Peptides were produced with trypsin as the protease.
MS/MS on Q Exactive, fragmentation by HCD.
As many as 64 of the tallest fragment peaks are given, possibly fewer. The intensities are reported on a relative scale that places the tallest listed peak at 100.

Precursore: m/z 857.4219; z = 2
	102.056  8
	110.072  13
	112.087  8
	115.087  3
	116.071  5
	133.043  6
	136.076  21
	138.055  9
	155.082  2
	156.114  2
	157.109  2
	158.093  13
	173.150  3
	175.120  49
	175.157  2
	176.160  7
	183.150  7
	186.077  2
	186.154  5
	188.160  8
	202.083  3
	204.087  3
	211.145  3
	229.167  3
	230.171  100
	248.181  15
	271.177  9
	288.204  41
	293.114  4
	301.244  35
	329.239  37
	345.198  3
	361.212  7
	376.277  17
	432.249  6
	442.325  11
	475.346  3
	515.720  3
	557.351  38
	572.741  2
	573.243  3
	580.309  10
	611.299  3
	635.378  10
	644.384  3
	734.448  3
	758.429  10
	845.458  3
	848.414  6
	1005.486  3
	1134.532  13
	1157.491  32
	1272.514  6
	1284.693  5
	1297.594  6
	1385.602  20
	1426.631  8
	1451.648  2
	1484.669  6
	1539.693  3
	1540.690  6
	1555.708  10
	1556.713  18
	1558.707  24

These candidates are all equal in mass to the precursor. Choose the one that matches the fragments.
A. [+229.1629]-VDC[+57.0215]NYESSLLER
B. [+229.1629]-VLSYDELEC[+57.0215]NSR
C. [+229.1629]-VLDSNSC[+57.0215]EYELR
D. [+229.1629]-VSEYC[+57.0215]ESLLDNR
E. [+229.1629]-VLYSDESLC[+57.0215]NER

It's C: [+229.1629]-VLDSNSC[+57.0215]EYELR. The matched b and y ions number 5 for A, 6 for B, 16 for C, 4 for D and 6 for E.

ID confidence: near certain, 99%
Peaks accounted for:
102.056 → E immonium
112.087 → R-NH3 immonium
133.043 → C(cam) immonium
136.076 → Y immonium
157.109 → y1-H2O
158.093 → y1-NH3
175.120 → y1
202.083 → int. SN
230.171 → whole tag
271.177 → y2-NH3
288.204 → y2
293.114 → int. EY
301.244 → a1
329.239 → b1
442.325 → b2
557.351 → b3
580.309 → y4
644.384 → b4
758.429 → b5
845.458 → b6
848.414 → parent-H2O++
1005.486 → b7
1134.532 → b8
1157.491 → y9
1272.514 → y10
1297.594 → b9
1385.602 → y11
1426.631 → b10